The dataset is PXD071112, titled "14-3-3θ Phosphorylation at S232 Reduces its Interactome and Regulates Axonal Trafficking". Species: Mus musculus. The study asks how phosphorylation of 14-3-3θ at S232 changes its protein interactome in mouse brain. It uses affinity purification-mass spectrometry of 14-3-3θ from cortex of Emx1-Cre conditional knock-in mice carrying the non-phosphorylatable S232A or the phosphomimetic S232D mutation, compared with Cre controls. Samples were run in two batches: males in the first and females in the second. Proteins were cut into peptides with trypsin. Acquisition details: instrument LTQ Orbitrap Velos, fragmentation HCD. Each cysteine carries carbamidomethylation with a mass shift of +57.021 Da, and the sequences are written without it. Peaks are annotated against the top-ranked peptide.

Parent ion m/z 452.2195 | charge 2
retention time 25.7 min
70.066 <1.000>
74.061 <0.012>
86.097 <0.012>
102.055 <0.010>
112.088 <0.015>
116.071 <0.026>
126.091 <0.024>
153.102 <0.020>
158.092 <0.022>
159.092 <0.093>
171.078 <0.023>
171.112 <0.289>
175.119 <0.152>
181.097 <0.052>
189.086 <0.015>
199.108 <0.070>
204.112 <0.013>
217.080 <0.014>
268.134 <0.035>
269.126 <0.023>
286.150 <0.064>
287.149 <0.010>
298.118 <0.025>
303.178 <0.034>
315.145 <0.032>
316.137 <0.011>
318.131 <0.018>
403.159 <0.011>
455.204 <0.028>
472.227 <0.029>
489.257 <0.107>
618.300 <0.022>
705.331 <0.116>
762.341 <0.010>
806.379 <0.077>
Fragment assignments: 102.06 a1; 112.09 imm. R-NH3; 158.09 y1-NH3; 159.09 imm. W; 175.12 y1; 268.13 b3-H2O; 303.18 y2; 618.30 y4
Call: EVGWEQR (0.75) / ERNNSQR (0.20)
More than one peptide fits the precursor and some of the fragments.